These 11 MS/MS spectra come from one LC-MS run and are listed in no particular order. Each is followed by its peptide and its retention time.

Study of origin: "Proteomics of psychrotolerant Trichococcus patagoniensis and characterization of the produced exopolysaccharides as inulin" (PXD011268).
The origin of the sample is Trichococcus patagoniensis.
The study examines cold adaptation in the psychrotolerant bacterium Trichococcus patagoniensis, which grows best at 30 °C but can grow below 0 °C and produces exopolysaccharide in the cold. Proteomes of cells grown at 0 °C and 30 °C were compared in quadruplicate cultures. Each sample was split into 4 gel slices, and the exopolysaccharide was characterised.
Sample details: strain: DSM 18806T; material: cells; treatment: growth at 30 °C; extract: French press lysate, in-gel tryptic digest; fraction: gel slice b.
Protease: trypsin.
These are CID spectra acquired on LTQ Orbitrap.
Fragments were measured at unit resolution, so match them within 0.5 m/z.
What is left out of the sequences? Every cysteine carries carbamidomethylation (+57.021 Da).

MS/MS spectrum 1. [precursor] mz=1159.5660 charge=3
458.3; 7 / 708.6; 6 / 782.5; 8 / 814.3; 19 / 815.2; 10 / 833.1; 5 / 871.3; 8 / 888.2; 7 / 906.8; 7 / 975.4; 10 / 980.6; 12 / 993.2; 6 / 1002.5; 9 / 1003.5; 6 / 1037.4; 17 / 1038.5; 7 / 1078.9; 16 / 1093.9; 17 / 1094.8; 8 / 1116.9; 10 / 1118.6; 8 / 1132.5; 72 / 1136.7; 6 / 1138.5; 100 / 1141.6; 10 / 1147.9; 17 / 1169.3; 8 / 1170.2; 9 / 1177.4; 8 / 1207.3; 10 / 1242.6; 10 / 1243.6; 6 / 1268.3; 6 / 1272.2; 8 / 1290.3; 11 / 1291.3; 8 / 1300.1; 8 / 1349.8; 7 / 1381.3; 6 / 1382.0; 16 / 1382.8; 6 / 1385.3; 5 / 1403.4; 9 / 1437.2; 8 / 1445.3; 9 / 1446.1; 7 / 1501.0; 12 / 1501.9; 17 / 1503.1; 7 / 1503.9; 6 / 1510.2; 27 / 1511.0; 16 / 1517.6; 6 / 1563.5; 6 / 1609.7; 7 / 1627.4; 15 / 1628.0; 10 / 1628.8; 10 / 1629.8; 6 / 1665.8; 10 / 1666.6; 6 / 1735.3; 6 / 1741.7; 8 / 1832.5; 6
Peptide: EINDDKYDAIILNFANPDM(ox)VGHSGMLEPTIK, 85%; alternatively EINDDKYDAIILNFANPDMVGHSGM(ox)LEPTIK, 15%
Interpreted peaks for the leading candidate:
y4: 458.3
y8: 888.2
y9 +S: 975.4
y11 +GH: 1169.3
y12 +V: 1268.3
y15 +PDM(ox): 1627.4
y15^2: 814.3
y16 +N: 1741.7
y16^2: 871.3
y17^2 +A: 906.8
y18^2 +F: 980.6
y19^2 +N: 1037.4
y20^2 +L: 1093.9
y22^2 +II: 1207.3
y24^2 +DA: 1300.1
y25^2 +Y: 1382.0
y27^3 +DK: 1002.5
y29^3 +ND: 1078.9
b8: 993.2
b10 +AI: 1177.4
b11 +I: 1290.3
b12 +L: 1403.4
b13 +N: 1517.6
b27^2: 1510.2
b30^2 +PTI: 1665.8
y21-H2O^2: 1141.6
b11-H2O: 1272.2
b12-H2O: 1385.3
b27-H2O^2: 1501.0
y23^2 or b22-H2O^2: 1242.6
b26^2 or y26^2: 1445.3
b11 isotope: 1291.3
Recorded at 46.1 min

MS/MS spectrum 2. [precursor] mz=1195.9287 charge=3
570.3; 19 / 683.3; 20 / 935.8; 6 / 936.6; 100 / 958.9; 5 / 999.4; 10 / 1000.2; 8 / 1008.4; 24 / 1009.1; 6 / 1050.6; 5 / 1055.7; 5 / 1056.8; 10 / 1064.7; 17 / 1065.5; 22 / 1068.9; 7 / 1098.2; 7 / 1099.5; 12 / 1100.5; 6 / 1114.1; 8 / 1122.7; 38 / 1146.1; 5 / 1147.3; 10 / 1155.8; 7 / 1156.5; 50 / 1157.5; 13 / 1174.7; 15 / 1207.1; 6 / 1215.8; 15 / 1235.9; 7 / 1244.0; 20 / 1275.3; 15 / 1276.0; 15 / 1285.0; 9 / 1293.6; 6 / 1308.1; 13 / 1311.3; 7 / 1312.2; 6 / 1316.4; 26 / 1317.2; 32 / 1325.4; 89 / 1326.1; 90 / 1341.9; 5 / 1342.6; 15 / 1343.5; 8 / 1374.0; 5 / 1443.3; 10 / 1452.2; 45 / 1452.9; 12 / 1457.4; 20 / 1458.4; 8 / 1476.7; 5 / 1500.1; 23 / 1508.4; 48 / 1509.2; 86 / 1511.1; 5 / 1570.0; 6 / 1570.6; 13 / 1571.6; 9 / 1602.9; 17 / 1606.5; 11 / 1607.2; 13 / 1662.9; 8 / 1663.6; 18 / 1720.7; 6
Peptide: M(ox)FSPSPAHFGAEPNTNTNVIDWGYPGVLPVINK, 99%
Interpreted peaks:
y5: 570.3
y6 +L: 683.3
y9 +PGV: 936.6
y10 +Y: 1099.5
y11 +G: 1156.5
y12 +W: 1342.6
y13 +D: 1457.4
y19^2: 1050.6
y24^2: 1285.0
y28^2: 1511.1
y30^2 +PS: 1602.9
y30^3: 1068.9
b11: 1146.1
b12 +E: 1275.3
b18^2: 958.9
b19^2 +V: 1008.4
b20^2 +I: 1065.5
b21^2 +D: 1122.7
b22^2 +W: 1215.8
b23^2 +G: 1244.0
b24^2 +Y: 1325.4
b25^2 +P: 1374.0
b27^2 +GV: 1452.2
b28^2 +L: 1508.4
b30^2 +PV: 1607.2
b31^2 +I: 1663.6
b19-H2O^2: 999.4
b20-H2O^2: 1055.7
b24-H2O^2: 1316.4
b28-NH3^2 or b28-H2O^2: 1500.1
y14 or b15-NH3: 1570.6
y10 isotope: 1100.5
y11 isotope: 1157.5
y12 isotope: 1343.5
y13 isotope: 1458.4
Recorded at 46.4 min

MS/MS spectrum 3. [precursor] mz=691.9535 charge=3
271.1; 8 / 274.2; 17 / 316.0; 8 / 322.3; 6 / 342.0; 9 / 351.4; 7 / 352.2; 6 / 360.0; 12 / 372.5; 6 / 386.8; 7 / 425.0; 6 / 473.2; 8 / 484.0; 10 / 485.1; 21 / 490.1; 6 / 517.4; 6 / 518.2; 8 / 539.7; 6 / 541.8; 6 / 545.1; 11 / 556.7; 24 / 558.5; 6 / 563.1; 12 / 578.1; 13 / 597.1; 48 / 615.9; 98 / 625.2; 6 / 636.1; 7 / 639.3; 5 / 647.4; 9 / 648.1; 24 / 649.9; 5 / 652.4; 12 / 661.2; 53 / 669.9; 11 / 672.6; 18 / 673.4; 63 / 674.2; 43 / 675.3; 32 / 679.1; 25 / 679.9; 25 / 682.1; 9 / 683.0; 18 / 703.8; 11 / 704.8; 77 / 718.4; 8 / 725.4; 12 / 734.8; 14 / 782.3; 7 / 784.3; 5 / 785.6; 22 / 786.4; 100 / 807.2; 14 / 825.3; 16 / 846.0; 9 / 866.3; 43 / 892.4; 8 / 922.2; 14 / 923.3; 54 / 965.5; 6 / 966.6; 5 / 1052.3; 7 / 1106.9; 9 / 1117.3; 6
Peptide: EVNCYSKPECQDCWAK, 99%
Interpreted peaks:
y5: 679.1
y6 +Q: 807.2
y9^2 +PEC: 597.1
y10^2 +K: 661.2
y11^2 +S: 704.8
y12^2 +Y: 786.4
y13^2 +C: 866.3
y13^3: 578.1
y14^2 +N: 923.3
y14^3: 615.9
y8-H2O^2: 539.7
y10-H2O^2: 652.4
b4-H2O: 485.1
b5-H2O: 648.1
b10-H2O^2: 625.2
a6: 725.4
Recorded at 19.0 min

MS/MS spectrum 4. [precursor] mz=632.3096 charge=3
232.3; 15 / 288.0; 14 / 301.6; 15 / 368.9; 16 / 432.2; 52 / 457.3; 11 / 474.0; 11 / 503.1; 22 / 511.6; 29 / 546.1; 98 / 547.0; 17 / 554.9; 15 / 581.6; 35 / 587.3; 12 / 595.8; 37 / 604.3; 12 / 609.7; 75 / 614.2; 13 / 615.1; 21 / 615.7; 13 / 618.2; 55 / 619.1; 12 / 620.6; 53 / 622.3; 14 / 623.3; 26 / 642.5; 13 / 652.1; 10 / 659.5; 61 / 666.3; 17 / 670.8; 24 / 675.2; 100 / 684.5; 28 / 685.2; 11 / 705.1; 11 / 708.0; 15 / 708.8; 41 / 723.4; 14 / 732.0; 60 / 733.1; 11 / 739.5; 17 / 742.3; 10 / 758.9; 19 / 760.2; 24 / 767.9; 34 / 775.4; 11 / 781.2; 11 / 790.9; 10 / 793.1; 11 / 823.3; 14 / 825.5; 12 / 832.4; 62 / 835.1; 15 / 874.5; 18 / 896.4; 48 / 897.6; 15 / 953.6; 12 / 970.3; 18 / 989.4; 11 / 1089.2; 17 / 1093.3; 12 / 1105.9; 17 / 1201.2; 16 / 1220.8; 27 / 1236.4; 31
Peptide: KIEEEMLDTFINAEGR, 98%
Interpreted peaks:
y4: 432.2
y5 +N: 546.1
y6 +I: 659.5
y9^2 +DTF: 511.6
b6: 760.2
b9 +LDT: 1089.2
b10 +F: 1236.4
b11^2 +I: 675.2
b12^2 +N: 732.0
b13^2 +A: 767.9
b14^2 +E: 832.4
b6-H2O: 742.3
b8-H2O: 970.3
b10-H2O^2: 609.7
b11-H2O^2: 666.3
b12-H2O^2: 723.4
b13-H2O^2: 758.9
b14-H2O^2: 823.3
y5 isotope: 547.0
Recorded at 41.7 min

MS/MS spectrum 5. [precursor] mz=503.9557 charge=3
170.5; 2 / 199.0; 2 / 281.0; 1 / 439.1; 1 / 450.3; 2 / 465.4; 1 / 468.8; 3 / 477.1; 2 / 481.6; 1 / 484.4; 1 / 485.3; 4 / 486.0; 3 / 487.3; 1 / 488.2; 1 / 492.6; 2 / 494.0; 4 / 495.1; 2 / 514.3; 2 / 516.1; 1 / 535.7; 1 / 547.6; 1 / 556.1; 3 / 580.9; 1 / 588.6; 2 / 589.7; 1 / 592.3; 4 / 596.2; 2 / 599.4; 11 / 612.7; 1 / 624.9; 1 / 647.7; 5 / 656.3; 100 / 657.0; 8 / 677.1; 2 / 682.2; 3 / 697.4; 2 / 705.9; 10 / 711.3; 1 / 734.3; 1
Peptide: VVNGNPNVKPSTRK, 99%
Interpreted peaks:
y11^2: 599.4
y12^2 +N: 656.3
y13^2 +V: 705.9
b2 +VV: 199.0
Recorded at 7.3 min

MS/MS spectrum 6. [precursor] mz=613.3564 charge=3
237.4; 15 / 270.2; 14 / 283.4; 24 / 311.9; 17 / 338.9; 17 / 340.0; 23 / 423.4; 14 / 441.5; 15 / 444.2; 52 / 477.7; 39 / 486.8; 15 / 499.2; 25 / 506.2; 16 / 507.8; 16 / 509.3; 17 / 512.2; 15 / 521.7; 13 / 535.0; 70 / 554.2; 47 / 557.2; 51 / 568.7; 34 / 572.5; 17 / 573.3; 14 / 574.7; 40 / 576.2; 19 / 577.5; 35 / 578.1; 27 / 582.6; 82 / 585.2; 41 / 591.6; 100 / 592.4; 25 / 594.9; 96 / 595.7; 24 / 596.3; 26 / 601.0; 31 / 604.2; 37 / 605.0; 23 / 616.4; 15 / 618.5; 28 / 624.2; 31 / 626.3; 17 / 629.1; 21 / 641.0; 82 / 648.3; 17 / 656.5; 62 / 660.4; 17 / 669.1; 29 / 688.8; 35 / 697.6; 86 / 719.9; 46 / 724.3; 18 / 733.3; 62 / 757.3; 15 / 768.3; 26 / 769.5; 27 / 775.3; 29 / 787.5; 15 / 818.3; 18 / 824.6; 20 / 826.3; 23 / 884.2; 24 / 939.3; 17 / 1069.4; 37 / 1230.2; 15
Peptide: INTENKAIQGIVIAPTR, 99%
Interpreted peaks:
y4: 444.2
y5 +I: 557.2
y6 +V: 656.5
y7 +I: 769.5
y8 +G: 826.3
y9^2 +Q: 477.7
b8: 884.2
b10 +QG: 1069.4
b11^2 +I: 591.6
b12^2 +V: 641.0
b13^2 +I: 697.6
b14^2 +A: 733.3
b5-H2O: 554.2
b14-H2O^2: 724.3
Recorded at 27.8 min

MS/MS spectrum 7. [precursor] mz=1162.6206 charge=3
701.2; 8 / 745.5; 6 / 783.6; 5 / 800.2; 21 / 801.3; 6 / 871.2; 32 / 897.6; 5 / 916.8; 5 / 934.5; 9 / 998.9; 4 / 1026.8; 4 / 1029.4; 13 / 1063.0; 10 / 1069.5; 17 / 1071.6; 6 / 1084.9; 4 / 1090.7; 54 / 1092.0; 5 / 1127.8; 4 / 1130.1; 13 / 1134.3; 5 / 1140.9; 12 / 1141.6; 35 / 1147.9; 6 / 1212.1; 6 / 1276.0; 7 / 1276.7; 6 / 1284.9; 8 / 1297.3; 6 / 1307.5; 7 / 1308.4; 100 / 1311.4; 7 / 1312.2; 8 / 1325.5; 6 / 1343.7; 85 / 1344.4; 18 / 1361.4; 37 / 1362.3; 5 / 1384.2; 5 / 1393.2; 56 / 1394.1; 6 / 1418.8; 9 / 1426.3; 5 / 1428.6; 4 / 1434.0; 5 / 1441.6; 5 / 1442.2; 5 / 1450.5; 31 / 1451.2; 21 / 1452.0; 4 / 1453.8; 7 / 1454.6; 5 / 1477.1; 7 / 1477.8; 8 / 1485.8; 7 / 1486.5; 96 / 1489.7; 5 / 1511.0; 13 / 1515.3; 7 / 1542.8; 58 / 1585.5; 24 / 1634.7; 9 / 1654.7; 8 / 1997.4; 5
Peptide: TDGKLADVAPTMLDLLNVEKPAEM(ox)TGESLIVKA, 90%
Interpreted peaks:
y13: 1361.4
y14 +K: 1489.7
y14^2: 745.5
y19^2: 1029.4
y24^2: 1308.4
y25^2 +A: 1343.7
y26^2 +V: 1393.2
y27^2 +D: 1450.5
y28^2 +A: 1486.5
y29^2 +L: 1542.8
y30^3 +K: 1071.6
y31^3 +G: 1090.7
b7: 701.2
b8 +V: 800.2
b9 +A: 871.2
b11 +PT: 1069.5
b16: 1654.7
b18^2 +NV: 934.5
b19^2 +E: 998.9
b20^2 +K: 1063.0
b30^2: 1585.5
b31^2 +V: 1634.7
y13-NH3: 1344.4
y26-H2O^2: 1384.2
y27-H2O^2: 1441.6
b24-H2O^2: 1276.0
b8 isotope: 801.3
y13 isotope: 1362.3
Recorded at 50.8 min

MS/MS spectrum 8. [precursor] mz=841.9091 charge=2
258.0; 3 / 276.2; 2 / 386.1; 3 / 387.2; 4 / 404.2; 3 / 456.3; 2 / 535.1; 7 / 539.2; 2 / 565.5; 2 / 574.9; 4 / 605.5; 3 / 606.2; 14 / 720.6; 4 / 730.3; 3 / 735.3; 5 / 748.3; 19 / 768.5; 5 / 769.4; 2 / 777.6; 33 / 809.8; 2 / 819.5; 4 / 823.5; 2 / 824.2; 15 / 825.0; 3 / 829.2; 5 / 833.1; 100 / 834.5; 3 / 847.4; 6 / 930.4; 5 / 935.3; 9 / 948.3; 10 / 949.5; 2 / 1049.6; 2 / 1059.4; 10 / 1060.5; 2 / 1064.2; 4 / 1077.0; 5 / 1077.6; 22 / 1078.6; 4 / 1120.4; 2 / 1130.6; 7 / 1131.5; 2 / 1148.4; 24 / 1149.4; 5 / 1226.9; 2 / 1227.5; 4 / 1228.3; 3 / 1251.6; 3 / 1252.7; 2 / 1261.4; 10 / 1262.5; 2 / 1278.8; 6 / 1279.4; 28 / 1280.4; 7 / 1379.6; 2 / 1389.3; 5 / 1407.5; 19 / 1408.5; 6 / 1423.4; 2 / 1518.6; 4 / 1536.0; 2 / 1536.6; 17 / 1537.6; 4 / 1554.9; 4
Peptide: EIGRYEVTEAMQEK, 99%
Interpreted peaks:
y3 +QEK: 404.2
y4 +M: 535.1
y5 +A: 606.2
y6 +E: 735.3
y8 +VT: 935.3
y10 +YE: 1227.5
y13^2 +IGR: 777.6
b6: 748.3
b7 +V: 847.4
b8 +T: 948.3
b9 +E: 1077.6
b10 +A: 1148.4
b11 +M: 1279.4
b12 +Q: 1407.5
y2-H2O: 258.0
y3-H2O: 386.1
b6-H2O: 730.3
b8-H2O: 930.4
b9-H2O: 1059.4
b10-H2O: 1130.6
b11-H2O: 1261.4
b13-H2O: 1518.6
a11: 1251.6
a12: 1379.6
b13 or y13-NH3: 1536.6
precursor-H2O^2: 833.1
b8 isotope: 949.5
b9 isotope: 1078.6
b10 isotope: 1149.4
b11 isotope: 1280.4
b12 isotope: 1408.5
Recorded at 24.0 min

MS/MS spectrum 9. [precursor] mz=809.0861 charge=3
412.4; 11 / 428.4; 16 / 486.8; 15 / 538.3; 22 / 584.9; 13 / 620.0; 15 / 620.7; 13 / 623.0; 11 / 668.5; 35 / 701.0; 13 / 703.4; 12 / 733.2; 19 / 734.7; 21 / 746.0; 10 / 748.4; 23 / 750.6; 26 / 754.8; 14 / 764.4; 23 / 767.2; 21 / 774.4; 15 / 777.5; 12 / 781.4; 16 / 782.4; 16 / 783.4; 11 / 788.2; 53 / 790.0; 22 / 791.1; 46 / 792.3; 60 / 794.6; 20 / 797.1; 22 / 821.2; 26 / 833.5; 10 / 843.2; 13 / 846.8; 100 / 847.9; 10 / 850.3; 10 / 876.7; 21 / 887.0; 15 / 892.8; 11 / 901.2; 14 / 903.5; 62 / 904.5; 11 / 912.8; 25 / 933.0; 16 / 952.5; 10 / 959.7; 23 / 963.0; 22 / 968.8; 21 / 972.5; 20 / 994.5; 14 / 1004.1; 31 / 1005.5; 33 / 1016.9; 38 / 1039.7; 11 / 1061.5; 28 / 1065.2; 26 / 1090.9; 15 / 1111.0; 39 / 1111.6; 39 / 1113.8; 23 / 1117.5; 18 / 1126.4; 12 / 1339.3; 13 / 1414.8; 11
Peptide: GM(ox)VDAAFLAQMKENAVLLNFAR, 99%
Interpreted peaks:
y12^2: 703.4
y16^2: 933.0
y17^2 +A: 968.8
y18^2 +A: 1004.1
y19^2 +D: 1061.5
y20^2 +V: 1111.0
b16^2: 846.8
b19^2 +LLN: 1016.9
b20^2 +F: 1090.9
b21^2 +A: 1126.4
y8 or b17^2: 903.5
Recorded at 50.6 min

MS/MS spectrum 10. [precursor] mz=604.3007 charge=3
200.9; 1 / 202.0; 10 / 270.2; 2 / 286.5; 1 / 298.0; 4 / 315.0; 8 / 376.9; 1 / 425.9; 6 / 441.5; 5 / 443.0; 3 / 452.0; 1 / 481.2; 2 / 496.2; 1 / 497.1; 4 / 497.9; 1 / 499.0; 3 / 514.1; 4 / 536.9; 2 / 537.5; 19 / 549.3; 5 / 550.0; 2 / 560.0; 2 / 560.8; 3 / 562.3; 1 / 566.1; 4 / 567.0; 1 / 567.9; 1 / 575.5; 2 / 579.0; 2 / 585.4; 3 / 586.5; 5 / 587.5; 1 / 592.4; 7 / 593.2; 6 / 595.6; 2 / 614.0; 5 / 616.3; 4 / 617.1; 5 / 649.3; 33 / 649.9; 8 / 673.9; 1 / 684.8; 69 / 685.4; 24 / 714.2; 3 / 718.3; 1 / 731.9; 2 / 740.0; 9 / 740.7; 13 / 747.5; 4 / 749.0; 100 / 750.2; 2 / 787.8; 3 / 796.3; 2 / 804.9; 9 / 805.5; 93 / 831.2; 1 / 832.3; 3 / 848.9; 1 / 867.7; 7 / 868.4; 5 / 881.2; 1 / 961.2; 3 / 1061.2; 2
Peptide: SNIQAAETDYKTNVEK, 99%
Interpreted peaks:
y9^2: 549.3
y10^2 +E: 614.0
y11^2 +A: 649.3
y12^2 +A: 684.8
y13^2 +Q: 749.0
y14^2 +I: 805.5
y14^3: 537.5
b2 +SN: 202.0
b3 +I: 315.0
b4 +Q: 443.0
b5 +A: 514.1
b6 +A: 585.4
b7 +E: 714.2
y13-H2O^2: 740.0
b3-NH3: 298.0
b5-NH3: 497.1
b5-NH3 isotope: 497.9
Recorded at 17.5 min

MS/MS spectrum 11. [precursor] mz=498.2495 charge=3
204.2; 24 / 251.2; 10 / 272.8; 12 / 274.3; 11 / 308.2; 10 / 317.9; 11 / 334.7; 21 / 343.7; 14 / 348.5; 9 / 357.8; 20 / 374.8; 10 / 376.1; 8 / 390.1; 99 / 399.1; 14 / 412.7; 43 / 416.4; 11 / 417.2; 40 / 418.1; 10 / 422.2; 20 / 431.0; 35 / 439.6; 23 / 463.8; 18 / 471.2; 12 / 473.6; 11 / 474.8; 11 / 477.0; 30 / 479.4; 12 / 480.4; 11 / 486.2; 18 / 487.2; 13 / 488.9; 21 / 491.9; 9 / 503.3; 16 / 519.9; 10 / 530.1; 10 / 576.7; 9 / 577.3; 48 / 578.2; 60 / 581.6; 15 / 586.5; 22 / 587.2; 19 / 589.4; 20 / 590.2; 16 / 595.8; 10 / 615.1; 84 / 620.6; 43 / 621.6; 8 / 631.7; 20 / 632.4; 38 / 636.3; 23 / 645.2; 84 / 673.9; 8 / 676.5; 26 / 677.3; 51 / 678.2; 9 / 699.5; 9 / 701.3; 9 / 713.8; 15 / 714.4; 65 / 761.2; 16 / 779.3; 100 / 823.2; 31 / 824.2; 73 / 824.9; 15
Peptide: KGEGDQVM(ox)ESLVGK, 99%
Interpreted peaks:
y2 +GK: 204.2
y4 +LV: 416.4
y5 +S: 503.3
y6 +E: 632.4
y7 +M(ox): 779.3
y7^2: 390.1
y8^2 +V: 439.6
b7: 714.4
b7^2: 357.8
b11^2: 595.8
b12^2 +V: 645.2
b13^2 or y13-H2O^2: 673.9
Recorded at 18.0 min